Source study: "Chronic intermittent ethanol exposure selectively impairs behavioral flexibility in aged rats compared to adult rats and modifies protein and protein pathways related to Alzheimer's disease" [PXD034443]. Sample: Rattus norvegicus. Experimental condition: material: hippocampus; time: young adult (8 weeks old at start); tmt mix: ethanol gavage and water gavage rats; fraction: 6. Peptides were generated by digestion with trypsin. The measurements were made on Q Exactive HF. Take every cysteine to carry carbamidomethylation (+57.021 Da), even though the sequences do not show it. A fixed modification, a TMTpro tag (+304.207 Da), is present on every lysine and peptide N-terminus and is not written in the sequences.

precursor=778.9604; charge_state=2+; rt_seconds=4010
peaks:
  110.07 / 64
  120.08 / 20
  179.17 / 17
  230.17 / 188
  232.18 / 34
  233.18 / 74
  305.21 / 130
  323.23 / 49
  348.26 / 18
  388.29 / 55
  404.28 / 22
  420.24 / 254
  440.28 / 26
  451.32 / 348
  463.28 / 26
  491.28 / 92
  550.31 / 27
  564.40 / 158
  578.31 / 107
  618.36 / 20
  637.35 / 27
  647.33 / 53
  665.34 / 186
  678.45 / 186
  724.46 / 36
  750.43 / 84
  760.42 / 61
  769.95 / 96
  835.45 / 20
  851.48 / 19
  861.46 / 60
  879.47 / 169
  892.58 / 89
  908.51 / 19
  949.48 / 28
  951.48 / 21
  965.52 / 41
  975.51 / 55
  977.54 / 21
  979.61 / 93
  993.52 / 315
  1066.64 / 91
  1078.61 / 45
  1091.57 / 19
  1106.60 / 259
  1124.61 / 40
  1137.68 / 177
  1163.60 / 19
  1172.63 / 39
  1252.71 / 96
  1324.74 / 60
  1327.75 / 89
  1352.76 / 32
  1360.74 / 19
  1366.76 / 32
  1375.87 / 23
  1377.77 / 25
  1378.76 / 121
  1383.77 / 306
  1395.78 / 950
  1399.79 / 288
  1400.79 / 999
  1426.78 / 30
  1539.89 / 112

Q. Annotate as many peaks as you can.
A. y(1) +K = 451.32 | y(2) +L = 564.40 | y(3) +N = 678.45 | y(5) +LT = 892.58 | y(6) +S = 979.61 | y(7) +S = 1066.64 | y(8) +A = 1137.68 | b(1) +D = 420.24 | b(2) +A = 491.28 | b(3) +S = 578.31 | b(4) +S = 665.34 | b(6) +LT = 879.47 | b(7) +N = 993.52 | b(8) +L = 1106.60 | b(4)-H2O = 647.33 | b(5)-H2O = 760.42 | b(6)-H2O = 861.46 | b(7)-H2O = 975.51 | a(2) = 463.28 | a(3) = 550.31 | a(4) = 637.35 | a(6) = 851.48 | a(7) = 965.52 | a(8) = 1078.61 | precursor-H2O(2+) = 769.95 | whole tag = 305.21

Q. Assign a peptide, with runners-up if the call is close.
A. DASSLTNLK
Confidence: 0.99

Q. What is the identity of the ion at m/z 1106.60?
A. You are looking at b(8) at m/z 1106.60, which corresponds to the first 8 residues (DASSLTNL), charge 1+.